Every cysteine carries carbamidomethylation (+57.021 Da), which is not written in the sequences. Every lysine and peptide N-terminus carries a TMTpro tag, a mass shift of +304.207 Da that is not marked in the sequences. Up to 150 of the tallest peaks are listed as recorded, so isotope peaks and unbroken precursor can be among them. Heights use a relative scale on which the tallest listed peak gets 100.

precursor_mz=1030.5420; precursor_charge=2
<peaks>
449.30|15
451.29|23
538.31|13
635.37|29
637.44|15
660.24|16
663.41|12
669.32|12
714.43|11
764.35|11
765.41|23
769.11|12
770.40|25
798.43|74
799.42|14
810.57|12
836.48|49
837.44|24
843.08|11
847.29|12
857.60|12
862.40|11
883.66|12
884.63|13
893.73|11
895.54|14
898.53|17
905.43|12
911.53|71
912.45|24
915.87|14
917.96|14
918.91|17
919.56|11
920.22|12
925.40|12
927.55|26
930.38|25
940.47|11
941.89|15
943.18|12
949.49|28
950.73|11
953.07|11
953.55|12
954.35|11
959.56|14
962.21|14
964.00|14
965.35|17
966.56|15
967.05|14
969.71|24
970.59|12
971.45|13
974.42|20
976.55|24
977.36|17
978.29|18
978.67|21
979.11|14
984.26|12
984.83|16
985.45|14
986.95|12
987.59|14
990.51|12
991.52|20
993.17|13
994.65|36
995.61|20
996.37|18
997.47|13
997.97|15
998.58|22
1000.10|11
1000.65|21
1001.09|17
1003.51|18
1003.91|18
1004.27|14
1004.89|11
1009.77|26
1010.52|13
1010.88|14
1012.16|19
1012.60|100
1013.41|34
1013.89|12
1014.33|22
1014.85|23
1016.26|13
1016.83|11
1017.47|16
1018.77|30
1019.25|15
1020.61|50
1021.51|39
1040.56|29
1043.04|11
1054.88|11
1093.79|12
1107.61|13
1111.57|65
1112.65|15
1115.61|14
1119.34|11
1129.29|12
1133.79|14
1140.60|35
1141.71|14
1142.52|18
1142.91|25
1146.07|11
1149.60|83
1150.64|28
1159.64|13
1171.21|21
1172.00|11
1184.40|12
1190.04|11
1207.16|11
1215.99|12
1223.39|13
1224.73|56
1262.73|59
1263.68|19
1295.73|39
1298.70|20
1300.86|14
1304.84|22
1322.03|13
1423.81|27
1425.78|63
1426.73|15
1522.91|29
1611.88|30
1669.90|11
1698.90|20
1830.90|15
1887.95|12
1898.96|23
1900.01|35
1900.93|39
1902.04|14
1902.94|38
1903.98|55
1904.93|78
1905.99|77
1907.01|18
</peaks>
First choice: GSWYIEALAQVFSER
Confidence: 99%
Calculated monoisotopic mass: 2059.0699 Da
Precursor error: -0.2 ppm
Explained intensity: 35%
Bond coverage: 12 of 14
Protein: Caspase-2 (CASP2, P42575)
Location: 383-397
Species: Homo sapiens
Residues whose order the peaks leave open: S13-R15
Identified fragments: 449.30 b2, 538.31 y4, 635.37 b3, 637.44 y5, 765.41 y6, 798.43 b4, 799.42 b4 iso1, 836.48 y7, 837.44 y7 iso1, 911.53 b5, 912.45 b5 iso1, 949.49 y8, 1003.51 y9-17, 1012.60 a6, 1020.61 y9, 1040.56 b6, 1111.57 b7, 1112.65 b7 iso1, 1149.60 y10, 1150.64 y10 iso1, 1224.73 b8, 1262.73 y11, 1263.68 y11 iso1, 1295.73 b9, 1423.81 b10, 1425.78 y12, 1426.73 y12 iso1, 1522.91 b11, 1611.88 y13, 1669.90 b12, 1698.90 y14

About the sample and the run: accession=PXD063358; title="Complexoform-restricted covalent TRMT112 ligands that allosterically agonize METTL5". In terms of species, the sample is from Homo sapiens. Conditions of this sample: strain: Ramos; material: cells; extract: streptavidin enrichment of probe-labelled proteins (protein-directed ABPP); method: TMT multiplex, MS3, Orbitrap; multiplexed conditions: DMSO or competitors FWG-1A, FWG-1B, FWG-2A, FWG-2B (50 µM, 3 h) followed by alkyne probes FWG-3A, FWG-3B, FWG-4A, FWG-4B (10 µM, 1 h); fraction: 01. Digestion of the proteins employed trypsin. Fragmentation: CID. Fragment masses are of low resolution, good to about 0.5 m/z.